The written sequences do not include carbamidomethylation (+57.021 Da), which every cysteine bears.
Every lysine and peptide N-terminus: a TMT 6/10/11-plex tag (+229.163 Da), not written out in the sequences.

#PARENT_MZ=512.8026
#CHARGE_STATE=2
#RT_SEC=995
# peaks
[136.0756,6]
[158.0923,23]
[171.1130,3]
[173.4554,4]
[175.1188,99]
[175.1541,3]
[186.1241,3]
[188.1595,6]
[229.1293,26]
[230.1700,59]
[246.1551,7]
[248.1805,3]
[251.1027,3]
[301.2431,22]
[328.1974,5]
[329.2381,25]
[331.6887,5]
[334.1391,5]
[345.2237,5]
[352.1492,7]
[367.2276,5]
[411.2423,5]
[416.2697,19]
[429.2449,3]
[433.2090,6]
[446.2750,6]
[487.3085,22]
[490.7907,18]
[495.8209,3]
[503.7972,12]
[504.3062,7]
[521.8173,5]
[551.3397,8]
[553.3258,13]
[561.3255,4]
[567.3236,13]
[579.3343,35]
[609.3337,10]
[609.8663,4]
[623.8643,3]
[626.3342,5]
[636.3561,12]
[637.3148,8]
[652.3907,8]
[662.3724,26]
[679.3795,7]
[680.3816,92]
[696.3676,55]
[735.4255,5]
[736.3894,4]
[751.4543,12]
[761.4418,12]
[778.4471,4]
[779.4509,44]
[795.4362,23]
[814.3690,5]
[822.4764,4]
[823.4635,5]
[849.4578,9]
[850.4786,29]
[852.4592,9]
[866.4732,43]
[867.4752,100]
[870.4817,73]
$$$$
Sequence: VSYTVAR, probability 99%
Modified residues: only the fixed ones
Elemental formula: C43[13C]4H78N11[15N]O13
Theoretical neutral mass: 1023.5916 Da
Precursor error: -0.9 ppm
Explained intensity: 60%
Cleavages seen: 6 of 6
Measured neutral mass: 1023.591 Da
Residues the ladder does not order: none
Fragment annotation: y1 = 175.12, b4 = 680.38, whole tag = 230.17, y6 = 696.37, b5 = 779.45, b3 = 579.33, b6 = 850.48, b4-H2O = 662.37, y2-NH3 = 229.13, b1 = 329.24, y1-NH3 = 158.09, a1 = 301.24, b2 = 416.27, b5-H2O = 761.44, precursor-H2O²⁺ = 503.80, a5 = 751.45, y5 = 609.33, a4 = 652.39, a3 = 551.34, y2 = 246.16, SYT internal = 352.15, y4 = 446.28, imm(Y) = 136.08, y3 = 345.22, SYT-H2O internal = 334.14, y3-NH3 = 328.20, b3-H2O = 561.33, VA internal = 171.11, y4-NH3 = 429.24, SY internal = 251.10

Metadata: Derived from Arabidopsis thaliana. Experimental condition: material: seedling. The sample was digested using trypsin. The instrument was Q Exactive, and the fragmentation method was HCD.